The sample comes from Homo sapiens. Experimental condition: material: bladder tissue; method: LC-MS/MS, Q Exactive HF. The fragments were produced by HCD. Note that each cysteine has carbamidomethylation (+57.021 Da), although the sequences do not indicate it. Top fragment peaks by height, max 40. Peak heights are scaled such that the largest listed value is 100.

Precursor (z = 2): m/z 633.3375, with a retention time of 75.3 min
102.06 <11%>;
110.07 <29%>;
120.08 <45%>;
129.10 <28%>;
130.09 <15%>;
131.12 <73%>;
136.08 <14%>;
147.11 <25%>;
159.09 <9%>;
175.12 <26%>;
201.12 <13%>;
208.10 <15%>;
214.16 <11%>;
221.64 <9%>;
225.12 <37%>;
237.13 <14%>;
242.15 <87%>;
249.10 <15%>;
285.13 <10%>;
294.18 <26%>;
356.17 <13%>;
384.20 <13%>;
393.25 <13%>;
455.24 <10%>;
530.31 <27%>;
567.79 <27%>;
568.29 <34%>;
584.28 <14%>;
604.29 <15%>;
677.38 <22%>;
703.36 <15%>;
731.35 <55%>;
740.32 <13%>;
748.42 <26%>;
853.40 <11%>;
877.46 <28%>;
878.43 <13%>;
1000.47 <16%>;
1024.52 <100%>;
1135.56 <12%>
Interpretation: IQFEAFHVFK
Assignment confidence: 99%
Elemental formula: C63H88N14O14; Mass error: +0.0 ppm; Intensity explained: 67%; Bonds covered: 8 of 9; Measured neutral mass: 1264.660 Da; Residues whose order the peaks leave open: I1-Q2
Peaks accounted for: 102.06 -> imm E, 110.07 -> imm H, 120.08 -> imm F, 129.10 -> y1-H2O, 130.09 -> y1-NH3, 147.11 -> y1, 214.16 -> a2, 225.12 -> b2-NH3, 237.13 -> int HV, 242.15 -> b2, 285.13 -> int FH, 294.18 -> y2, 356.17 -> int AFH, 384.20 -> int FHV, 393.25 -> y3, 455.24 -> int AFHV, 530.31 -> y4, 567.79 -> y9-H2O++, 568.29 -> y9-NH3++, 677.38 -> y5, 748.42 -> y6, 877.46 -> y7, 1024.52 -> y8, 1135.56 -> y9-NH3